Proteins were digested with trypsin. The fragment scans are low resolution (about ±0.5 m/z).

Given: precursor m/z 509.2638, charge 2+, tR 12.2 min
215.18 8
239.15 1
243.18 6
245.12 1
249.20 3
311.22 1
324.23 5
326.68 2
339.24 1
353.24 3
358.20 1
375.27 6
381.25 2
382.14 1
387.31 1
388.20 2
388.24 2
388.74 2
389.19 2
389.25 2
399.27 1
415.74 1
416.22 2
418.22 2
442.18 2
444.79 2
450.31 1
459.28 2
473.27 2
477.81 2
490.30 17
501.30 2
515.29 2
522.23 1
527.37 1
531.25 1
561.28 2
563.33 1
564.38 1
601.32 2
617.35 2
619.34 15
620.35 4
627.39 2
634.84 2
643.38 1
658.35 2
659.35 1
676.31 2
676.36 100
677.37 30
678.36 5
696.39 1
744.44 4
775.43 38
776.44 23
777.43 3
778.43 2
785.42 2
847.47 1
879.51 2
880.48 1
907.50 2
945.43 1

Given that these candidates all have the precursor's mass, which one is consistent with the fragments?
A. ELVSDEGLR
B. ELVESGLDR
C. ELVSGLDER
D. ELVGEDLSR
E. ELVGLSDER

It's D: ELVGEDLSR.

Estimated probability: 99%
Marked peaks: {"375.27": "y(3)", "490.30": "y(4)", "619.34": "y(5)", "676.36": "y(6)", "775.43": "y(7)", "388.24": "y(7)(2+)", "243.18": "b(2)", "601.32": "y(5)-18", "658.35": "y(6)-18", "324.23": "b(3)-18", "215.18": "a(2)", "620.35": "y(5) M+1", "677.37": "y(6) M+1", "776.44": "y(7) M+1"}